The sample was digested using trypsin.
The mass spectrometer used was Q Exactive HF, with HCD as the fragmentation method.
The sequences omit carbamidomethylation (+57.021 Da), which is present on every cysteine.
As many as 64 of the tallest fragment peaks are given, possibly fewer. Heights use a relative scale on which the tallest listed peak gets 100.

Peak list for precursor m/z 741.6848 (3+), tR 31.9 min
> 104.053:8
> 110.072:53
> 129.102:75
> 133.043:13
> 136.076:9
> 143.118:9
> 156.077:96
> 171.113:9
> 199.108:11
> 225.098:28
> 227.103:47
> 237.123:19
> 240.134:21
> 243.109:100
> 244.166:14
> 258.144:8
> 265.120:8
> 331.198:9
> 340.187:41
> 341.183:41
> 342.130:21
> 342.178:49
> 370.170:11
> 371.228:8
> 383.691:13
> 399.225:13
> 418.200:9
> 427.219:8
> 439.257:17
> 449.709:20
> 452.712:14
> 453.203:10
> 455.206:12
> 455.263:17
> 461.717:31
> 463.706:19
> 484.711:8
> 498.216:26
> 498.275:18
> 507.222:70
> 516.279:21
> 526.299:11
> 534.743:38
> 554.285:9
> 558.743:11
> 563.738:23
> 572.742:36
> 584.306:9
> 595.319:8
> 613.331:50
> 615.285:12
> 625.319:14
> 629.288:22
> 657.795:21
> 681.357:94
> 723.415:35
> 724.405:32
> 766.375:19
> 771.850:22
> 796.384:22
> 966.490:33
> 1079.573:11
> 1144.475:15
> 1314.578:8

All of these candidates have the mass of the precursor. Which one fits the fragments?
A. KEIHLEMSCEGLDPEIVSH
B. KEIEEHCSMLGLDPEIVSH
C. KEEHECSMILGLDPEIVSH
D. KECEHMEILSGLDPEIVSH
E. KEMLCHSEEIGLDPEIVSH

B = KEIEEHCSMLGLDPEIVSH. Matched fragment ions of the b and y series: 15 for A, 22 for B, 17 for C, 14 for D and 17 for E.

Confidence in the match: 99%
Peak labels:
- 104.053: immonium M
- 110.072: immonium H
- 133.043: immonium C(cam)
- 143.118: internal LG-CO
- 156.077: y1
- 171.113: internal LG
- 199.108: internal PE-CO
- 225.098: y2-H2O
- 227.103: internal PE
- 240.134: b2-H2O
- 243.109: y2
- 258.144: b2
- 340.187: internal PEI
- 341.183: y6++
- 342.130: internal DPE
- 342.178: y3
- 371.228: b3
- 383.691: b6++
- 399.225: internal LGLD
- 439.257: internal PEIV
- 455.263: y4
- 463.706: b7++
- 498.216: b8-H2O++
- 507.222: b8++
- 563.738: b9-H2O++
- 572.742: b9++
- 584.306: y5
- 629.288: b10++
- 657.795: b11++
- 681.357: y6
- 766.375: b6
- 771.850: b13++
- 796.384: y7
- 966.490: y9
- 1079.573: y10
- 1144.475: b9
- 1314.578: b11